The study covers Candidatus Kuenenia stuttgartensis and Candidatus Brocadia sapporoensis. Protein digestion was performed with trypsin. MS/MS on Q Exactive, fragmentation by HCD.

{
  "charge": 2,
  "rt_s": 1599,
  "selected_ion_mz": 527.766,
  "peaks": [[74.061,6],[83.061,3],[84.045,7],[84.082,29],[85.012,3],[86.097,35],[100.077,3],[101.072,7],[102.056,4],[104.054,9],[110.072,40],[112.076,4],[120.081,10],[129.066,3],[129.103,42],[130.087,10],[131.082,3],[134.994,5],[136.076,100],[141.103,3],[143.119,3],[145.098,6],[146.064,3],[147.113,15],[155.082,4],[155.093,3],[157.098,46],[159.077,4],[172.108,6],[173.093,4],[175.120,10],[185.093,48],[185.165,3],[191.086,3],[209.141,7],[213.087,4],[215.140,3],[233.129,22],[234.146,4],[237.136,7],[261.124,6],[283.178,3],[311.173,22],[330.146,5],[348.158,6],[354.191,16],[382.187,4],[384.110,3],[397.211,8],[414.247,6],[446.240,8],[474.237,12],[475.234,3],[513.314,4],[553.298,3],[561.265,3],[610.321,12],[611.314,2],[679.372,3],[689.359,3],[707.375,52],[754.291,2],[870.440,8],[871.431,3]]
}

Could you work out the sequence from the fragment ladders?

With m/z 527.766 and charge 2+, the precursor has a neutral mass of 1053.517 Da.

For the y series, read from the C-terminus and start from water plus a proton (19.018):
y1 147.113: +128.095 = K
y2 234.146: +87.033 = S
y3 397.211: +163.065 = Y
y 553.298: +156.087 = perhaps R, or G + V (order unknown)
y 610.321: +57.023 = G
y 707.375: +97.054 = P
y 870.440: +163.065 = Y
Whole peptide (MH+) minus the last y ion: 184.08 = perhaps P + S (order unknown)

Beginning at a proton (1.007), read the b ions from the N-terminus:
b2 185.093: +184.086 = perhaps P + S (order unknown)
b3 348.158: +163.065 = Y

The steps fix <gap 184.086>YPG<gap 156.087>YSK, where a mass stands for residues that they leave open.

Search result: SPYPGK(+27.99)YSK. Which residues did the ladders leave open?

SP accounts for the 184.086 gap (calc. 184.085).
K(+27.99) accounts for the 156.087 gap (calc. 156.090).
Total: 1053.513 Da calculated, 1053.517 Da from the precursor.

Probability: 90%
Fragment ions: 84.08: K-NH3 immonium | 129.10: y1-H2O | 130.09: y1-NH3 | 136.08: Y immonium | 147.11: y1 | 155.08: int(PG) | 157.10: a2 | 185.09: b2 | 233.13: int(PY-CO) | 234.15: y2 | 261.12: int(PY) | 311.17: int(PGK(+27.99)) | 330.15: b3-H2O | 348.16: b3 | 354.19: y6 2+ | 397.21: y3 | 474.24: int(YPGK(+27.99)) | 553.30: y4 | 561.27: int(PGK(+27.99)YS) | 610.32: y5 | 689.36: y6-H2O | 707.38: y6 | 870.44: y7